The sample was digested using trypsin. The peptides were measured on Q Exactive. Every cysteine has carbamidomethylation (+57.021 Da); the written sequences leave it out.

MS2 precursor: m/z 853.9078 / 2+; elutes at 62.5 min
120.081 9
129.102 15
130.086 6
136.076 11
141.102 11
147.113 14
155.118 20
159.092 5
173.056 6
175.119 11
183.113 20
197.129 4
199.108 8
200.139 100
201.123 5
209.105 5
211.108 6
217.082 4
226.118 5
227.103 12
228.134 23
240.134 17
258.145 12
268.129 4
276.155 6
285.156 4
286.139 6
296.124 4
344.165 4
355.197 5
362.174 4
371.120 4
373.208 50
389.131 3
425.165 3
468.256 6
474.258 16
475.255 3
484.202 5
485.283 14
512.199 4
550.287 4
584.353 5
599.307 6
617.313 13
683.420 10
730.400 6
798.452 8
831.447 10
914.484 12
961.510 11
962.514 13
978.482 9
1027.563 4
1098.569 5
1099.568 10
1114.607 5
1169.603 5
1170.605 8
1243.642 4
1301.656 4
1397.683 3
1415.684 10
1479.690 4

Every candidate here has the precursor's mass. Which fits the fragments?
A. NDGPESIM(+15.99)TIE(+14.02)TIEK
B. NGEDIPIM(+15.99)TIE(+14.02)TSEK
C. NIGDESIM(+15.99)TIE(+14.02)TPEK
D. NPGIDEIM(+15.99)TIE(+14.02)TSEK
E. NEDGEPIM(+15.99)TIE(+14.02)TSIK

C fits best.

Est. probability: 90%
Ion assignments:
- 129.102: y1-H2O
- 130.086: y1-NH3
- 147.113: y1
- 173.056: GD internal
- 183.113: SI-H2O internal
- 199.108: TP internal
- 200.139: a2
- 201.123: SI internal
- 211.108: b2-NH3
- 217.082: ES internal
- 227.103: PE internal
- 228.134: b2
- 258.145: y2-H2O
- 268.129: b3-NH3
- 276.155: y2
- 285.156: b3
- 286.139: IGD internal
- 344.165: IM(+15.99)T-H2O internal
- 355.197: y3-H2O
- 362.174: IM(+15.99)T internal
- 373.208: y3
- 389.131: GDES internal
- 474.258: y4
- 475.255: IM(+15.99)TI internal
- 512.199: b5-NH3
- 599.307: y5-H2O
- 617.313: y5
- 730.400: y6
- 831.447: y7
- 914.484: y8-CH4SO
- 978.482: y8
- 1027.563: y9-CH4SO
- 1114.607: y10-CH4SO
- 1243.642: y11-CH4SO
- 1415.684: y13-CH4SO
- 1479.690: y13